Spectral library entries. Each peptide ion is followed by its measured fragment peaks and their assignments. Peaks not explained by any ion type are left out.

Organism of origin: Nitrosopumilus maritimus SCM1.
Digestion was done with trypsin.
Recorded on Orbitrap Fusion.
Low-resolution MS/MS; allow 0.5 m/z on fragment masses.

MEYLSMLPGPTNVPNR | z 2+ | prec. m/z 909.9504
peak 261.0 64 [b2]; peak 386.2 66 [y3]; peak 387.3 12 [y3+i]; peak 424.2 105 [b3];
peak 425.1 13 [b3+i]; peak 476.3 21 [y9^2]; peak 509.2 22 [a4]; peak 537.3 21 [b4];
peak 606.3 50 [b5-18]; peak 624.2 73 [b5]; peak 625.2 17 [b5+i]; peak 737.4 55 [b6-18];
peak 738.3 17 [b6-18+i]; peak 755.3 28 [b6]; peak 854.5 83 [y8]; peak 855.4 13 [y8+i];
peak 934.5 23 [y9-17]; peak 951.6 999 [y9]; peak 1064.6 154 [y10]; peak 1065.7 40 [y10+i];
peak 1192.6 24 [a11]; peak 1195.7 56 [y11]; peak 1196.7 19 [y11+i]; peak 1282.7 113 [y12];
peak 1283.7 42 [y12+i]; peak 1395.8 23 [y13]; peak 1396.8 20 [y13+i]
Confidence in the match: 0.99

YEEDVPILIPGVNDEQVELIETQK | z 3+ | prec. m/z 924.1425
peak 147.1 46 [y1]; peak 265.1 50 [a2]; peak 293.1 85 [b2]; peak 376.3 161 [y3];
peak 487.3 102 [y4-18]; peak 505.3 192 [y4]; peak 506.4 69 [y4+i]; peak 519.2 53 [b4-18];
peak 537.3 128 [b4]; peak 618.4 128 [y5]; peak 636.3 132 [b5]; peak 637.3 47 [b5+i];
peak 731.5 138 [y6]; peak 732.5 51 [y6+i]; peak 842.5 108 [b15^2 or y7-18]; peak 846.5 62 [b7];
peak 849.9 999 [y15^2]; peak 860.5 253 [y7]; peak 861.5 156 [y7+i]; peak 959.6 324 [y8];
peak 960.6 141 [y8+i]; peak 1072.6 138 [b9]; peak 1073.6 112 [b9+i]; peak 1087.6 80 [y9];
peak 1088.6 59 [y9+i]; peak 1216.7 69 [y10]; peak 1331.7 57 [y11]; peak 1332.8 57 [y11+i];
peak 1445.8 97 [y12]; peak 1698.9 143 [y15]; peak 1699.9 175 [y15+i]
Confidence in the match: 0.99

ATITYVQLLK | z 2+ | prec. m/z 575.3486
peak 129.1 64 [y1-18]; peak 136.1 74 [immonium Y]; peak 145.1 200 [a2]; peak 147.1 95 [y1];
peak 155.0 72 [b2-18]; peak 173.1 271 [b2]; peak 260.2 92 [y2]; peak 268.2 254 [b3-18];
peak 359.2 48 [a4]; peak 369.2 75 [b4-18]; peak 373.3 151 [y3]; peak 387.3 96 [b4];
peak 484.4 59 [y4-17]; peak 501.4 136 [y4]; peak 502.4 44 [y4+i]; peak 600.5 321 [y5];
peak 601.5 104 [y5+i]; peak 749.5 56 [a7]; peak 763.5 563 [y6]; peak 764.5 246 [y6+i];
peak 864.6 999 [y7]; peak 865.5 593 [y7+i]; peak 977.6 266 [y8]; peak 978.6 189 [y8+i]
Confidence in the match: 0.99

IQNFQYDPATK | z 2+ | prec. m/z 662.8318
peak 120.1 73 [immonium F]; peak 129.1 78 [y1-18]; peak 147.1 72 [y1]; peak 214.2 39 [a2];
peak 225.1 200 [b2-17]; peak 230.2 31 [y2-18]; peak 242.2 487 [b2]; peak 248.2 161 [y2];
peak 319.3 26 [y3]; peak 328.2 20 [a3]; peak 356.2 180 [b3]; peak 357.2 28 [b3+i];
peak 398.3 76 [y4-18]; peak 416.3 999 [y4]; peak 475.4 55 [a4]; peak 503.3 54 [b4];
peak 504.2 20 [b4+i]; peak 513.3 31 [y5-18]; peak 531.3 153 [y5]; peak 532.3 34 [y5+i];
peak 597.3 116 [y10-18^2]; peak 614.3 29 [b5-17]; peak 676.4 19 [y6-18]; peak 694.4 266 [y6];
peak 695.4 113 [y6+i]; peak 777.5 20 [b6-17]; peak 804.3 34 [y7-18]; peak 805.4 137 [y7-17];
peak 806.3 22 [y7-17+i]; peak 822.4 206 [y7]; peak 892.4 35 [b7-17]; peak 909.5 19 [b7];
peak 952.4 32 [y8-17]; peak 969.5 253 [y8]; peak 970.6 143 [y8+i]; peak 1065.5 48 [y9-18];
peak 1066.6 158 [y9-17]; peak 1067.5 73 [y9-17+i]; peak 1083.6 703 [y9]; peak 1084.6 489 [y9+i];
peak 1194.6 90 [y10-17]; peak 1195.7 37 [y10-17+i]; peak 1211.6 29 [y10]
Confidence in the match: 0.99

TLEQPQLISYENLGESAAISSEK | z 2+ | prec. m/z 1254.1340
peak 147.1 96 [y1]; peak 187.1 289 [a2]; peak 215.1 289 [b2]; peak 276.2 127 [y2];
peak 326.2 101 [b3-18]; peak 344.2 171 [b3]; peak 363.3 85 [y3]; peak 450.2 474 [y4];
peak 472.3 245 [b4]; peak 563.4 306 [y5]; peak 634.3 186 [y6]; peak 635.3 74 [y6+i];
peak 705.4 141 [y7]; peak 792.5 323 [y8]; peak 810.5 392 [b7]; peak 905.5 150 [b8-18];
peak 921.5 94 [y9]; peak 923.6 149 [b8]; peak 924.6 88 [b8+i]; peak 978.5 344 [y10];
peak 979.5 178 [y10+i]; peak 1018.5 472 [y19^2]; peak 1073.6 196 [y11-18 or y20-18^2]; peak 1091.6 113 [y11];
peak 1205.6 302 [y12]; peak 1206.6 156 [y12+i]; peak 1334.7 302 [y13]; peak 1335.7 126 [y13+i];
peak 1497.8 203 [y14]; peak 1498.7 154 [y14+i]; peak 1584.8 999 [y15]; peak 1585.8 548 [y15+i];
peak 1697.8 225 [y16]; peak 1810.9 104 [y17]
Confidence in the match: 0.99

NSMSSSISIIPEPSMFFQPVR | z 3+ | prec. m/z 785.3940
peak 157.1 109 [y1-18]; peak 175.1 124 [y1]; peak 333.1 128 [b3]; peak 371.3 240 [y3];
peak 420.3 120 [b4]; peak 499.3 203 [y4]; peak 554.8 394 [y9^2]; peak 576.2 169 [b6-18];
peak 646.4 221 [y5]; peak 647.4 105 [y5+i]; peak 667.9 147 [y11^2]; peak 690.2 174 [b7-17];
peak 724.4 138 [y12^2]; peak 776.4 470 [b8-18 or y6-17]; peak 793.4 197 [y6]; peak 924.5 175 [y7 or y16^2];
peak 1011.5 131 [y8 or y18^2]; peak 1108.6 745 [y9]; peak 1334.7 999 [y11]; peak 1335.7 882 [y11+i]
Confidence in the match: 0.98